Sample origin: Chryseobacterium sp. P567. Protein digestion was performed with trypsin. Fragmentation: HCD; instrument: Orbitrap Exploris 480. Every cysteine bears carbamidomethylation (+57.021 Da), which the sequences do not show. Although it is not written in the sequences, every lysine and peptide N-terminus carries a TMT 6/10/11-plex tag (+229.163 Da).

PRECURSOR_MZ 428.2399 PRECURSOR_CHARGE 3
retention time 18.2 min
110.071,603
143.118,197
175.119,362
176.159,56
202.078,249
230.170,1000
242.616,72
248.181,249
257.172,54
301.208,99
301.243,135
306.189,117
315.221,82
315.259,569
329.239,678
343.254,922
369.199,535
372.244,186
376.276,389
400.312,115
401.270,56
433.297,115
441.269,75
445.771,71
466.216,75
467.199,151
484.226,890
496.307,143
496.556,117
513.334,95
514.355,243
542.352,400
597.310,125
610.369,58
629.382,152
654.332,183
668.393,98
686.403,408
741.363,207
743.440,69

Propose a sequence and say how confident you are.
AAGISGLN(+0.98)GHR
Probability correct: 0.99

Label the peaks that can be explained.
imm(H) 110.071
y1 175.119
intact tag 230.170
y4++ 242.616
b1 301.208
y3 369.199
b2 372.244
a3 401.270
y4-H2O 466.216
y4-NH3 467.199
y4 484.226
a4 514.355
b4 542.352
y5 597.310
b5 629.382
y6 654.332
b6-H2O 668.393
b6 686.403
y7 741.363

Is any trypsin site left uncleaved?
There are none.

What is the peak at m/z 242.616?
The m/z 242.616 peak is y4++, meaning the last 4 residues (NGHR), charge 2+.

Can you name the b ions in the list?
b1, b2, b4, b5 and b6.